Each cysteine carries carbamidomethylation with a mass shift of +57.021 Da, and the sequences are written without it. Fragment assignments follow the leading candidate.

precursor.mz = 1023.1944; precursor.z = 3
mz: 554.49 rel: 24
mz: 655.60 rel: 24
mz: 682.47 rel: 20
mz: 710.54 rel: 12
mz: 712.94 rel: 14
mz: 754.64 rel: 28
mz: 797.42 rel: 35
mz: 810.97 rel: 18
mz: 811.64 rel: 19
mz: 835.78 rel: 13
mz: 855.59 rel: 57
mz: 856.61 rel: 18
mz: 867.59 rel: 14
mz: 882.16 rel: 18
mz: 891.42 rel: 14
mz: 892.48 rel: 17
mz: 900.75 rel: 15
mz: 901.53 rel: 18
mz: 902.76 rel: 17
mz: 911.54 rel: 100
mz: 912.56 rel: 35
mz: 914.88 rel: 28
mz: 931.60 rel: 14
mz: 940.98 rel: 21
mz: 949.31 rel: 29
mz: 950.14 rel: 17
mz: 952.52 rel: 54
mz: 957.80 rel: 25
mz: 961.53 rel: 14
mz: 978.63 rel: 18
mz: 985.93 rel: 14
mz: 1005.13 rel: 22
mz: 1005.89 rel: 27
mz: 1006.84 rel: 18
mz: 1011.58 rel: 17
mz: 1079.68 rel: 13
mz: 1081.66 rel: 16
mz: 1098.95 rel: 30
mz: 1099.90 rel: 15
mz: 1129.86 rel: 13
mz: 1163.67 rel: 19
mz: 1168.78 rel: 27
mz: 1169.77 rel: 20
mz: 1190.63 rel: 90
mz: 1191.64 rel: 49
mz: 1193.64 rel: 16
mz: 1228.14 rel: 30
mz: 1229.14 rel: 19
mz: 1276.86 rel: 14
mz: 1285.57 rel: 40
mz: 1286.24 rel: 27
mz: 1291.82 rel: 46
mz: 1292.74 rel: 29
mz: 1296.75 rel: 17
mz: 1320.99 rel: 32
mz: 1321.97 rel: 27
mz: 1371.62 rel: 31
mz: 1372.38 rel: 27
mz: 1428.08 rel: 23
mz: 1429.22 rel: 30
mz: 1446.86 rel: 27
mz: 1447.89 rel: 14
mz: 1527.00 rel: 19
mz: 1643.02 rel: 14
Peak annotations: 797.42 y6-NH3; 811.64 y14++; 911.54 y7; 912.56 y7 isotope; 952.52 y26+++; 1081.66 y9; 1098.95 y20++; 1163.67 y21++; 1168.78 y10; 1169.77 y10 isotope; 1228.14 y22++; 1276.86 b12 or y23-H2O++; 1285.57 y23++; 1296.75 y11; 1320.99 y24++; 1371.62 y25++; 1446.86 b14; 1447.89 b14 isotope; 1643.02 b16
First choice: LVLTADEEGKGYGLPVEQSGIPEEFSFR
Conf.: 0.55
Lower-ranked matches: LVLTADEEGKGYGLPVKQSGIPEEFSFR selected as M+1, probability 0.30
The evidence is split between these peptides.
Measured neutral mass: 3066.561 Da

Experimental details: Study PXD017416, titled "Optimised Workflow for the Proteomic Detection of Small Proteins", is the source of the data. The sample was sourced from Bacillus subtilis subsp. subtilis str. 168. The enzyme used for digestion was trypsin. Fragmentation was done with CID. Fragment tolerance: 0.5 m/z.